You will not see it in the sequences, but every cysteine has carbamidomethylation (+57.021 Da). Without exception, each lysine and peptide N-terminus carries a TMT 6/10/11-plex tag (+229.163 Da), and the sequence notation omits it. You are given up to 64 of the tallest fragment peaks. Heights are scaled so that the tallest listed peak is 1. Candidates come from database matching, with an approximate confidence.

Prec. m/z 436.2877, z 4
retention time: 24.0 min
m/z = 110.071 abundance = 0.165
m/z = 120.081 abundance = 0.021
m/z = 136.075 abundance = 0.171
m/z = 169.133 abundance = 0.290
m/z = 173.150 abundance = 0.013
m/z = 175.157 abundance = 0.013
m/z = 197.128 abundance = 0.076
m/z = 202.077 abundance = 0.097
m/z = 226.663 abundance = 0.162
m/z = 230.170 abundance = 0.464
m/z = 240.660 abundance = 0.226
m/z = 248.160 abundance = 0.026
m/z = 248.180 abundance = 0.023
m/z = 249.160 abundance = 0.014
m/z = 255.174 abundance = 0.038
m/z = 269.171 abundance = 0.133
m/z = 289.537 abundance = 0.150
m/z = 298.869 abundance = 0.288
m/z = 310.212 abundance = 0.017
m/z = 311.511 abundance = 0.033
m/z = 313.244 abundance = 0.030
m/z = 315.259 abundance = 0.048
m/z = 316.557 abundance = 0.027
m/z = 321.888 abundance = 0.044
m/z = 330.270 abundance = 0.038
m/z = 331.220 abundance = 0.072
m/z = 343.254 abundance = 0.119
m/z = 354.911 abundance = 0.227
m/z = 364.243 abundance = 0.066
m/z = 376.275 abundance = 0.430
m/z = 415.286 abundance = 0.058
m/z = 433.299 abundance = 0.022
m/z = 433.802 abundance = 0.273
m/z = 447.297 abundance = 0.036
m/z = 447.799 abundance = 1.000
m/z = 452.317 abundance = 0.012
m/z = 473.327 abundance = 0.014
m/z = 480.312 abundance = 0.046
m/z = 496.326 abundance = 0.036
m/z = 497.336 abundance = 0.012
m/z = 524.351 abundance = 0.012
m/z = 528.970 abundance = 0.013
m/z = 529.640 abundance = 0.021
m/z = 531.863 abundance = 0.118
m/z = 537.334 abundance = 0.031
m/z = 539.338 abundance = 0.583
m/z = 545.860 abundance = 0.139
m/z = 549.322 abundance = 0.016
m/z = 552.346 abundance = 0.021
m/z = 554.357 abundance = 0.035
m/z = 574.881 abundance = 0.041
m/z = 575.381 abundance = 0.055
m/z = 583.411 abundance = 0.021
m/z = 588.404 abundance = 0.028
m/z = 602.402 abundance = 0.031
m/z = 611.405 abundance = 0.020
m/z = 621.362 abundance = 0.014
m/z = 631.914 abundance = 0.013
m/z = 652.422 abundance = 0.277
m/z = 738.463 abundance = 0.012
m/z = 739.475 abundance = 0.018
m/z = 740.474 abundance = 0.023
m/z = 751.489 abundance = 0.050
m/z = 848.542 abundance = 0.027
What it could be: {"LHGKPVLYK": "99%"}
Mods: only the fixed ones | Formula: C75[13C]12H143N16[15N]3O17 | Explained intensity: 74% | Bond coverage: 8 of 8 | Measured neutral mass: 1741.122 Da | Residues whose order the peaks leave open: none
Matched peaks:
m/z = 110.071 abundance = 0.165 id = Imm-H
m/z = 120.081 abundance = 0.021 id = ?
m/z = 136.075 abundance = 0.171 id = Imm-Y
m/z = 169.133 abundance = 0.290 id = int PV-CO
m/z = 173.150 abundance = 0.013 id = ?
m/z = 175.157 abundance = 0.013 id = ?
m/z = 197.128 abundance = 0.076 id = int PV
m/z = 202.077 abundance = 0.097 id = ?
m/z = 226.663 abundance = 0.162 id = ?
m/z = 230.170 abundance = 0.464 id = intact tag
m/z = 240.660 abundance = 0.226 id = b2++
m/z = 248.160 abundance = 0.026 id = ?
m/z = 248.180 abundance = 0.023 id = ?
m/z = 249.160 abundance = 0.014 id = ?
m/z = 255.174 abundance = 0.038 id = ?
m/z = 269.171 abundance = 0.133 id = b3++
m/z = 289.537 abundance = 0.150 id = ?
m/z = 298.869 abundance = 0.288 id = b4+++
m/z = 310.212 abundance = 0.017 id = int PVL
m/z = 311.511 abundance = 0.033 id = ?
m/z = 313.244 abundance = 0.030 id = ?
m/z = 315.259 abundance = 0.048 id = a1
m/z = 316.557 abundance = 0.027 id = ?
m/z = 321.888 abundance = 0.044 id = ?
m/z = 330.270 abundance = 0.038 id = ?
m/z = 331.220 abundance = 0.072 id = b5+++
m/z = 343.254 abundance = 0.119 id = b1
m/z = 354.911 abundance = 0.227 id = ?
m/z = 364.243 abundance = 0.066 id = b6+++
m/z = 376.275 abundance = 0.430 id = y1
m/z = 415.286 abundance = 0.058 id = int GK
m/z = 433.299 abundance = 0.022 id = ?
m/z = 433.802 abundance = 0.273 id = ?
m/z = 447.297 abundance = 0.036 id = ?
m/z = 447.799 abundance = 1.000 id = b4++
m/z = 452.317 abundance = 0.012 id = a2
m/z = 473.327 abundance = 0.014 id = ?
m/z = 480.312 abundance = 0.046 id = b2
m/z = 496.326 abundance = 0.036 id = b5++
m/z = 497.336 abundance = 0.012 id = ?
m/z = 524.351 abundance = 0.012 id = ?
m/z = 528.970 abundance = 0.013 id = ?
m/z = 529.640 abundance = 0.021 id = ?
m/z = 531.863 abundance = 0.118 id = ?
m/z = 537.334 abundance = 0.031 id = b3
m/z = 539.338 abundance = 0.583 id = y2
m/z = 545.860 abundance = 0.139 id = b6++
m/z = 549.322 abundance = 0.016 id = ?
m/z = 552.346 abundance = 0.021 id = int HGK
m/z = 554.357 abundance = 0.035 id = ?
m/z = 574.881 abundance = 0.041 id = ?
m/z = 575.381 abundance = 0.055 id = ?
m/z = 583.411 abundance = 0.021 id = ?
m/z = 588.404 abundance = 0.028 id = ?
m/z = 602.402 abundance = 0.031 id = b7++
m/z = 611.405 abundance = 0.020 id = int GKPV
m/z = 621.362 abundance = 0.014 id = ?
m/z = 631.914 abundance = 0.013 id = y7++
m/z = 652.422 abundance = 0.277 id = y3
m/z = 738.463 abundance = 0.012 id = ?
m/z = 739.475 abundance = 0.018 id = ?
m/z = 740.474 abundance = 0.023 id = ?
m/z = 751.489 abundance = 0.050 id = y4
m/z = 848.542 abundance = 0.027 id = y5

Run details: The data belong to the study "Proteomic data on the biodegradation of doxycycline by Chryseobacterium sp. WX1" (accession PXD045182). Sampled organism(s): Chryseobacterium sp. P567. Experimental condition: strain: WX1; material: cells; time: 24 h; medium: doxycycline degradation medium. The digesting enzyme was trypsin. Precursors were fragmented using HCD; instrument: Orbitrap Exploris 480.